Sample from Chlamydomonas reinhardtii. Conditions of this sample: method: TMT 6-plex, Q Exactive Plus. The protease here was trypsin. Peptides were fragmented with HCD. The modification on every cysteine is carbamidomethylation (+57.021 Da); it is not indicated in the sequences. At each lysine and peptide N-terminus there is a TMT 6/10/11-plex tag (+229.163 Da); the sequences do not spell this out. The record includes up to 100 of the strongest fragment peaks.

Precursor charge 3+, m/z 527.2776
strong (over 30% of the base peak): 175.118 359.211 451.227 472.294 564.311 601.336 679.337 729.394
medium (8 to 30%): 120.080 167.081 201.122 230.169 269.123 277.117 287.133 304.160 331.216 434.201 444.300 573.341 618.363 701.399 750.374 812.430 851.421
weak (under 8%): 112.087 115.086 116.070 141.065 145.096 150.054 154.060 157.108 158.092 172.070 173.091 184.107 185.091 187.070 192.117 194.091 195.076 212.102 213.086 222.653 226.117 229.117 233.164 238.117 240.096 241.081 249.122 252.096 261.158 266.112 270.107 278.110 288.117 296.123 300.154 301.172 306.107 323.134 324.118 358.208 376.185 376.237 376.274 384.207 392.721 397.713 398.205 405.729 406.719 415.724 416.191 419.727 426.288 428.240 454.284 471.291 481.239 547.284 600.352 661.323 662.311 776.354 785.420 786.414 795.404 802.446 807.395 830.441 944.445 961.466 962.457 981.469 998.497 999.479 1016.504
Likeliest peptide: EIEQTADIFER - 0.99
Modifications: only the fixed ones
Precursor error: +1.1 ppm
Backbone bonds with an ion: 10 of 10
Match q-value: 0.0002
Ion assignments: 112.087 -> imm(R-NH3) | 120.080 -> imm(F) | 145.096 -> int(TA-CO) | 157.108 -> y1-H2O+ | 158.092 -> y1-NH3+ | 173.091 -> int(TA) | 175.118 -> y1+ | 187.070 -> int(AD) | 201.122 -> int(DI-CO) | 226.117 -> y3++ | 229.117 -> int(DI) | 230.169 -> whole tag | 233.164 -> int(IF-CO) | 249.122 -> int(FE-CO) | 261.158 -> int(IF) | 270.107 -> int(TAD-H2O) | 277.117 -> int(FE) | 287.133 -> y2-NH3+ | 288.117 -> int(TAD) | 300.154 -> int(ADI) | 304.160 -> y2+ | 331.216 -> a1+ | 359.211 -> b1+ | 376.185 -> int(DIF) | 434.201 -> y3-NH3+ | 444.300 -> a2+ | 451.227 -> y3+ | 454.284 -> b2-H2O+ | 472.294 -> b2+ | 481.239 -> y8-H2O++ | 547.284 -> y4-NH3+ | 564.311 -> y4+ | 573.341 -> a3+ | 601.336 -> b3+ | 661.323 -> y5-H2O+ | 662.311 -> y5-NH3+ | 679.337 -> y5+ | 701.399 -> a4+ | 729.394 -> b4+ | 750.374 -> y6+ | 802.446 -> a5+ | 812.430 -> b5-H2O+ | 830.441 -> b5+ | 851.421 -> y7+ | 961.466 -> y8-H2O+ | 962.457 -> y8-NH3+ | 998.497 -> b7-H2O+ | 999.479 -> b7-NH3+ | 1016.504 -> b7+